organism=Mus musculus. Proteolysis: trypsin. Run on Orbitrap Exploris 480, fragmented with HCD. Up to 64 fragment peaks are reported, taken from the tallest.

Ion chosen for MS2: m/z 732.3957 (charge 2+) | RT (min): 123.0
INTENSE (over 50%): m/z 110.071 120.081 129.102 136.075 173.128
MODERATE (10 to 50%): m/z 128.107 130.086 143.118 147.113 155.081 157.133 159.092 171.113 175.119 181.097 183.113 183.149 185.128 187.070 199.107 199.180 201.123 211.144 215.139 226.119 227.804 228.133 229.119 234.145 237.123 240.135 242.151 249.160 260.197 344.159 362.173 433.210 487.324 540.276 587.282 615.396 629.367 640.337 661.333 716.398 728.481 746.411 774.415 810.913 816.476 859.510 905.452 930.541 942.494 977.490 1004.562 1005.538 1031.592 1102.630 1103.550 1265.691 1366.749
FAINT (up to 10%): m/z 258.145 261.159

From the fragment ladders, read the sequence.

Precursor m/z 732.3957, charge 2+, neutral mass 1462.777 Da.

y ladder, read from the C-terminal end, beginning with water plus a proton (19.018):
y1 147.113: +128.095 = K
y2 260.197: +113.084 = L/I
y4 487.324: +227.127 = a gap (could be A + R, or L/I + N, or Q + V, in either order)
y ion 859.510: +372.186 = a gap, left open
y ion 930.541: +71.031 = A
y ion 1031.592: +101.051 = T
y ion 1102.630: +71.038 = A
y ion 1265.691: +163.061 = Y
y ion 1366.749: +101.058 = T
MH+ exceeds the last y ion by 97.04, corresponding to P

Beginning at a proton (1.007), read the b ions from the N-terminus:
b2 199.107: +198.100 = a gap (could be P + T, in either order)
b3 362.173: +163.066 = Y
b4 433.210: +71.037 = A
b ion 977.490: +544.280 = a gap, left open

So far the sequence reads PTYATA[gap 372.186][gap 227.127]LK, with masses in place of the unread parts. Leu and Ile weigh the same, so both are written L.

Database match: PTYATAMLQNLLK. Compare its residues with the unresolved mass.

- MLQ: calculated 372.183, observed 372.186
- NL: calculated 227.127, observed 227.127
Calculated mass 1462.785 Da; observed 1462.777 Da.

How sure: 0.99
Ions assigned: 129.10 y1-H2O, 130.09 y1-NH3, 136.08 immonium Y, 147.11 y1, 171.11 a2, 181.10 b2-H2O, 199.11 b2, 260.20 y2, 344.16 b3-H2O, 362.17 b3, 433.21 b4, 487.32 y4, 587.28 b6-H2O, 859.51 y7, 930.54 y8, 977.49 b9, 1031.59 y9, 1102.63 y10, 1265.69 y11, 1366.75 y12